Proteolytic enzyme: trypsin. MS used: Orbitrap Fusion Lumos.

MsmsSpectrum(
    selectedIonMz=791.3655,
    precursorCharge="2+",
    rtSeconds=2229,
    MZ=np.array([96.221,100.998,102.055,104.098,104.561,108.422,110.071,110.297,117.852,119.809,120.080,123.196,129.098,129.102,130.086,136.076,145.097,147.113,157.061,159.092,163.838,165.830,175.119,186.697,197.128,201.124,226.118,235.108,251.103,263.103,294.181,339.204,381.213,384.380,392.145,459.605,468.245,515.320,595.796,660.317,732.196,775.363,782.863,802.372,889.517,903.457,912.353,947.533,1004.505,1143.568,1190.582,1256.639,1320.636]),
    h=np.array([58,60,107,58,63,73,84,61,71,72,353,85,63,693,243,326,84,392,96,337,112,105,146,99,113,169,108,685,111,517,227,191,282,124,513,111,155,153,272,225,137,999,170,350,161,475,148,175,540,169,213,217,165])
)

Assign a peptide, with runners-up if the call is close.
DFEWTKGSSYSFK
Posterior probability: 99%

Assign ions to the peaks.
mz,ion
102.055,Imm-E
120.080,Imm-F
129.102,y1-H2O
130.086,y1-NH3
136.076,Imm-Y
147.113,y1
159.092,Imm-W
235.108,a2
251.103,int. SY
263.103,b2
294.181,y2
381.213,y3
392.145,b3
595.796,y10++
660.317,y11++
775.363,y7
903.457,y8
1004.505,y9
1190.582,y10

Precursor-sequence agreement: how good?
m/z calculated: 791.3646. Resulting error: +1.1 ppm.